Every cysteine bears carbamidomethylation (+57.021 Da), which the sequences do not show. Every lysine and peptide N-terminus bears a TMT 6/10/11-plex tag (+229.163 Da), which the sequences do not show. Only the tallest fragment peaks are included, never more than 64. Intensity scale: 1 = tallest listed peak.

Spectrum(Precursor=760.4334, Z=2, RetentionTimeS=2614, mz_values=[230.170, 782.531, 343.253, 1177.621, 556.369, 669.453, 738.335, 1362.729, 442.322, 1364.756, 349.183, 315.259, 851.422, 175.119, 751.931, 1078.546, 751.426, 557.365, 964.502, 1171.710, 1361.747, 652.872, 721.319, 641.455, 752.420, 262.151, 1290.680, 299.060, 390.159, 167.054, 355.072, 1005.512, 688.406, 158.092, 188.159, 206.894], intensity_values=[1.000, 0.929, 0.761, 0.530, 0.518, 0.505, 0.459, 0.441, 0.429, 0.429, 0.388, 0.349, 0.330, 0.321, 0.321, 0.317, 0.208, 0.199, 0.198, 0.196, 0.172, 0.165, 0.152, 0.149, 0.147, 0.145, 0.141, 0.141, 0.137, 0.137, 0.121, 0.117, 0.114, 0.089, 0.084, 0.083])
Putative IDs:
1. LVNILPYESSR, confident, 99%
Calculated mass: 1518.8609 Da
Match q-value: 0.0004
Source protein: Receptor-type tyrosine-protein phosphatase S (Ptprs, B0V2N1)
Measured neutral mass: 1518.852 Da
Residues the ladder does not order: P6-E8
Ions assigned: y1-NH3 (158.092); y1 (175.119); whole tag (230.170); y2 (262.151); a1 (315.259); b1 (343.253); y3 (349.183); b2 (442.322); b3 (556.369); a4 (641.455); b4 (669.453); y6-NH3 (721.319); y6 (738.335); parent-H2O++ (751.426); parent-NH3++ (751.931); b5 (782.531); y7 (851.422); y8 (964.502); y9 (1078.546); y10 (1177.621)

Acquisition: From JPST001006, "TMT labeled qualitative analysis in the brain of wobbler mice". Species of origin: Mus musculus. Sample conditions: material: brain; tmt mix: wobbler and wild type; fraction: 5. The digestion used trypsin. Source instrument: Q Exactive.